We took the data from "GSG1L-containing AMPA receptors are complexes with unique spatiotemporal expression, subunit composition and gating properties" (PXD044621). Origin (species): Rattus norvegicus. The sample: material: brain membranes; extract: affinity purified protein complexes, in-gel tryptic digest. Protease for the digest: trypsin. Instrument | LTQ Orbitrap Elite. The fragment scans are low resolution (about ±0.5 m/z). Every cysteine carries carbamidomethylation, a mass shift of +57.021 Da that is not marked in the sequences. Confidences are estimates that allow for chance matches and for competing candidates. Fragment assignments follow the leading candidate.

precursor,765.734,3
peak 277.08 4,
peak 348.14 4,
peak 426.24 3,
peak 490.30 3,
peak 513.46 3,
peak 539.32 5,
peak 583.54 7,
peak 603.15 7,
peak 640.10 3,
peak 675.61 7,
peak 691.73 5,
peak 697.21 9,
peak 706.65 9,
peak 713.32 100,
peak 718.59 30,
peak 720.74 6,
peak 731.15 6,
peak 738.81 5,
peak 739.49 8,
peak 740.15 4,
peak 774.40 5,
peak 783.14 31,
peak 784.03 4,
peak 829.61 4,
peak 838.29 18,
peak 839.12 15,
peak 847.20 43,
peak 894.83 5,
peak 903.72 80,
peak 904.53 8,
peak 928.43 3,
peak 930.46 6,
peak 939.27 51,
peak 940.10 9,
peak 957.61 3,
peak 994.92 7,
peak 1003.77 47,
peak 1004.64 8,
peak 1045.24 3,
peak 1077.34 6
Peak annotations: 490.30 [b5] | 513.46 [y4] | 583.54 [y10^2+] | 603.15 [b6] | 640.10 [y11^2+] | 675.61 [y12^2+] | 713.32 [b7-H2O] | 718.59 [y19^3+] | 739.49 [y13^2+] | 783.14 [y14^2+] | 847.20 [y15^2+] | 903.72 [y16^2+] | 928.43 [b9-H2O] | 939.27 [y17^2+] | 957.61 [y8] | 1003.77 [y18^2+] | 1077.34 [y19^2+]
Best match: AAM(+15.99)EALQSQALHATSQQPLRK [99%]
Mods: oxidation on M3
Calculated monoisotopic mass: 2294.1801 Da
Cleavages seen: 12 of 20
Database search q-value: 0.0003
Protein match: Septin-8 (Septin8, B0BNF1)
Precursor neutral mass: 2294.180 Da